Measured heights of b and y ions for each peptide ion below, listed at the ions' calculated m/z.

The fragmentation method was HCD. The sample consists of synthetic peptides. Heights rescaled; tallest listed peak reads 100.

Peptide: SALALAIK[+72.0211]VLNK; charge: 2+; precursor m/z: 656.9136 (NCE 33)
147.113 = 39 y(1)
159.076 = 35 b(2)
261.156 = 43 y(2)
272.160 = 100 b(3)
343.198 = 56 b(4)
374.240 = 39 y(3)
393.758 = 4 y(6)²⁺
456.282 = 21 b(5)
473.308 = 39 y(4)
485.818 = 2 y(8)²⁺
527.319 = 21 b(6)
640.403 = 5 b(7)
673.424 = 49 y(5)
786.508 = 63 y(6)
840.519 = 6 b(8)
857.545 = 99 y(7)
939.587 = 3 b(9)
970.630 = 67 y(8)
1041.667 = 49 y(9)
1154.751 = 7 y(10)

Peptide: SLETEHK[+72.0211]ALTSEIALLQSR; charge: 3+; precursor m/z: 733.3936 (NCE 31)
175.119 = 17 y(1)
201.123 = 22 b(2)
252.150 = 4 y(4)²⁺
262.151 = 15 y(2)
308.692 = 1 y(5)²⁺
330.166 = 11 b(3)
344.211 = 4 y(6)²⁺
390.210 = 44 y(3)
400.753 = 3 y(7)²⁺
431.214 = 5 b(4)
449.219 = 4 b(7)²⁺
484.738 = 12 b(8)²⁺
503.294 = 66 y(4)
541.280 = 13 b(9)²⁺
560.256 = 2 b(5)
591.804 = 14 b(10)²⁺
616.378 = 60 y(5)
635.320 = 2 b(11)²⁺
687.415 = 100 y(6)
697.315 = 10 b(6)
699.841 = 4 b(12)²⁺
756.383 = 4 b(13)²⁺
791.902 = 2 b(14)²⁺
800.499 = 42 y(7)
897.431 = 14 b(7)
929.541 = 22 y(8)
935.007 = 1 y(16)²⁺
968.468 = 28 b(8)
969.015 = 1 b(17)²⁺
999.529 = 2 y(17)²⁺
1012.531 = 1 b(18)²⁺
1016.573 = 17 y(9)
1081.552 = 22 b(9)
1117.621 = 11 y(10)
1182.600 = 6 b(10)
1230.705 = 1 y(11)
1269.632 = 2 b(11)
1301.742 = 1 y(12)
1398.675 = 14 b(12)
1501.858 = 1 y(13)
1511.759 = 1 b(13)
1582.796 = 1 b(14)
1638.917 = 1 y(14)

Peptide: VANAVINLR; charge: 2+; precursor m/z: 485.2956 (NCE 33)
171.113 = 45 b(2)
175.119 = 67 y(1)
285.156 = 40 b(3)
288.203 = 16 y(2)
356.193 = 19 b(4)
402.246 = 25 y(3)
515.330 = 100 y(4)
614.398 = 78 y(5)
685.436 = 57 y(6)
799.478 = 95 y(7)
870.516 = 39 y(8)

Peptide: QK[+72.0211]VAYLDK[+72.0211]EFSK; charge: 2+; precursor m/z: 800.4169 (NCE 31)
147.113 = 42 y(1)
234.145 = 22 y(2)
329.182 = 100 b(2)
381.213 = 34 y(3)
388.221 = 1 b(6)²⁺
428.250 = 36 b(3)
499.287 = 13 b(4)
510.256 = 21 y(4)
662.351 = 1 b(5)
683.848 = 1 b(10)²⁺
710.372 = 45 y(5)
825.399 = 40 y(6)
890.462 = 2 b(7)
938.483 = 40 y(7)
1090.578 = 4 b(8)
1101.546 = 63 y(8)
1172.583 = 66 y(9)
1271.652 = 51 y(10)
1453.721 = 3 b(11)
1471.768 = 1 y(11)

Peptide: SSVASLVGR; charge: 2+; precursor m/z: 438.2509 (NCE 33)
175.071 = 15 b(2)
175.119 = 21 y(1)
232.140 = 8 y(2)
266.166 = 1 y(5)²⁺
274.140 = 7 b(3)
331.209 = 13 y(3)
345.177 = 2 b(4)
351.219 = 3 y(7)²⁺
444.293 = 13 y(4)
531.325 = 63 y(5)
545.293 = 1 b(6)
602.362 = 100 y(6)
701.430 = 32 y(7)
788.462 = 2 y(8)

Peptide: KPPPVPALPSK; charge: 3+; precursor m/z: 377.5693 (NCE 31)
147.113 = 75 y(1)
210.634 = 13 b(4)²⁺
226.155 = 23 b(2)
234.145 = 28 y(2)
306.689 = 77 y(6)²⁺
308.694 = 1 b(6)²⁺
323.208 = 45 b(3)
331.198 = 100 y(3)
344.213 = 2 b(7)²⁺
356.224 = 1 y(7)²⁺
420.261 = 67 b(4)
444.282 = 28 y(4)
453.276 = 1 y(9)²⁺
501.803 = 2 y(10)²⁺
515.319 = 42 y(5)
519.329 = 89 b(5)
612.372 = 80 y(6)
616.382 = 1 b(6)
687.419 = 4 b(7)
808.493 = 2 y(8)

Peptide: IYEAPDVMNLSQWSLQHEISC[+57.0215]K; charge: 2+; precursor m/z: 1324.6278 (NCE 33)
147.113 = 12 y(1)
277.155 = 100 b(2)
307.143 = 36 y(2)
394.175 = 66 y(3)
406.197 = 70 b(3)
477.234 = 19 b(4)
507.260 = 50 y(4)
636.302 = 32 y(5)
773.361 = 95 y(6)
901.420 = 24 y(7)
1014.504 = 17 y(8)
1086.514 = 20 y(18)²⁺
1101.536 = 82 y(9)
1122.033 = 22 y(19)²⁺
1287.615 = 48 y(10)
1502.706 = 78 y(12)
1615.790 = 20 y(13)
1729.833 = 39 y(14)
1860.873 = 31 y(15)

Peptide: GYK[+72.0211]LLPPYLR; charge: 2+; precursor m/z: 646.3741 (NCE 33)
175.119 = 6 y(1)
221.092 = 4 b(2)
288.203 = 1 y(2)
323.190 = 1 y(5)²⁺
421.208 = 50 b(3)
451.266 = 1 y(3)
534.292 = 9 b(4)
536.332 = 1 y(8)²⁺
548.319 = 5 y(4)
645.372 = 100 y(5)
647.376 = 1 b(5)
758.456 = 36 y(6)
871.540 = 41 y(7)
1071.656 = 7 y(8)